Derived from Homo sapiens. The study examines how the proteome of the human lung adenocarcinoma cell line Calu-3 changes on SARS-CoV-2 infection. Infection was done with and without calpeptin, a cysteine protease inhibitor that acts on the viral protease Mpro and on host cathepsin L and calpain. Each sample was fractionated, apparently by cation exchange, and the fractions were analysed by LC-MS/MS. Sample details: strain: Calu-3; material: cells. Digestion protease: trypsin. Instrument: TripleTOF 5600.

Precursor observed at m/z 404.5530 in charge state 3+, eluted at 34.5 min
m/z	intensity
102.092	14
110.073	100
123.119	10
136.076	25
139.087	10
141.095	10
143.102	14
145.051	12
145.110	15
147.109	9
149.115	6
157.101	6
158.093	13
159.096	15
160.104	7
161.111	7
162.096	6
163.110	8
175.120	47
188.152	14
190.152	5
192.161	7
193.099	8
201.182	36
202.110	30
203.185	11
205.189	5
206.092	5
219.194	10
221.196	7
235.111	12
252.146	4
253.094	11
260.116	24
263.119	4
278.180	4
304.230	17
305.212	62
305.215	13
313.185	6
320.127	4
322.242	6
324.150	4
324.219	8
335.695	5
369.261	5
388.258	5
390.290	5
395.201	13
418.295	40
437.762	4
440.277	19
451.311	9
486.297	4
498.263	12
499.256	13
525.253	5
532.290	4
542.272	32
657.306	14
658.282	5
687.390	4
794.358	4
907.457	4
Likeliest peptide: [iTRAQ8plex]-LHDFGYR 0.98
Modified residues: an iTRAQ 8-plex tag on the N-terminus
Chemical formula: C49[13C]7H82N15[15N]O14
Matched intensity: 42%
Cleavages seen: 5 of 6
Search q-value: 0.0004
From protein: Nicotinamide phosphoribosyltransferase (NAMPT, P43490)
Species: Homo sapiens
Order not fixed by the main ion series: G5-Y6
Annotation: 175.120 = y1, 395.201 = y3, 542.272 = y4, 657.306 = y5, 794.358 = y6, 418.295 = b1, 278.180 = b2(2+), 335.695 = b3(2+), 158.093 = y1-NH3, 525.253 = y4-NH3, 110.073 = immonium H, 136.076 = immonium Y, 305.212 = tag ion